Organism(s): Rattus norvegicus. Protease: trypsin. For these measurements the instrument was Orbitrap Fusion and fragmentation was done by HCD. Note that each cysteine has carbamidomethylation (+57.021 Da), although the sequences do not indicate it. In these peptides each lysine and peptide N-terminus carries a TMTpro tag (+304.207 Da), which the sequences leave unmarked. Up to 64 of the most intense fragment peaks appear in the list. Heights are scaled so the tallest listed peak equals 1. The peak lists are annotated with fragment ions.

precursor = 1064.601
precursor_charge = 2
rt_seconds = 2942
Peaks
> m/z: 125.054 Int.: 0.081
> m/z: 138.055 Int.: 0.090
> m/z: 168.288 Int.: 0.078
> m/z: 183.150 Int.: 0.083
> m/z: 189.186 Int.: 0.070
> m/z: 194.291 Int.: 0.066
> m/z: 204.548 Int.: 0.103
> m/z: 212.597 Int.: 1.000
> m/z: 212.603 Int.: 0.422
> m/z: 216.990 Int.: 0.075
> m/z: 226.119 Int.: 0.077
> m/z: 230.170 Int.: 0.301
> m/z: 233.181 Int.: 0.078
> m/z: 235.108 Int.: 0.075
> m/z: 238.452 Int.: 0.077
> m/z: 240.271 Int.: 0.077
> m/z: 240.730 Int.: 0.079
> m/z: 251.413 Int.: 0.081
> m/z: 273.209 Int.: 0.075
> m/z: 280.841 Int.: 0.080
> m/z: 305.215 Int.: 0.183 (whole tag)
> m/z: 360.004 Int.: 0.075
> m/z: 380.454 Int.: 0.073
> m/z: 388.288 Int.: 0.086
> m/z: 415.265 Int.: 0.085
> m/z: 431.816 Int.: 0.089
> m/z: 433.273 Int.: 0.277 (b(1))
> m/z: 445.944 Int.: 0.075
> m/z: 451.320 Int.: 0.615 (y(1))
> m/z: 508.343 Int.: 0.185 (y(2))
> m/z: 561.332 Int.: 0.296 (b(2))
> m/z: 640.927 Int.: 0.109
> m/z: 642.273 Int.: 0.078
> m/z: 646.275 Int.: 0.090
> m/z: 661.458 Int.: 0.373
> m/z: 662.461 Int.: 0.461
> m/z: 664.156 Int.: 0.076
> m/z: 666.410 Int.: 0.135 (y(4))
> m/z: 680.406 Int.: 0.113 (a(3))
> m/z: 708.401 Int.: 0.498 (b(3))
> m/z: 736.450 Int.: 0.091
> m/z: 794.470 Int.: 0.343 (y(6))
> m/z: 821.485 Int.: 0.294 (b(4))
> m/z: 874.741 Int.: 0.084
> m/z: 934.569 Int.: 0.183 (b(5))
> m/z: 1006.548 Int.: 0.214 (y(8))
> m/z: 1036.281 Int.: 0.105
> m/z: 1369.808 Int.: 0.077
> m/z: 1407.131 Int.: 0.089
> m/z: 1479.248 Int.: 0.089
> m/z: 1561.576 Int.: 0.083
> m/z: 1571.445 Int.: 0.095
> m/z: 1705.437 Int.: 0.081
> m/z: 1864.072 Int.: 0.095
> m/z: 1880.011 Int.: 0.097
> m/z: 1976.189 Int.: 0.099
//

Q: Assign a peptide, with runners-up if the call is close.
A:
1. QQFILTSPDGAGTGK | high, 99%

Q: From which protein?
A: Nuclear receptor subfamily 2 group C member 2 (Nr2c2, P55094), residues 49 to 63 (not unique: other genes encoding it, 2).

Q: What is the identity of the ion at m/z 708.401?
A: Assignment for m/z 708.401: b(3), i.e. the first 3 residues (QQF), charge 1+.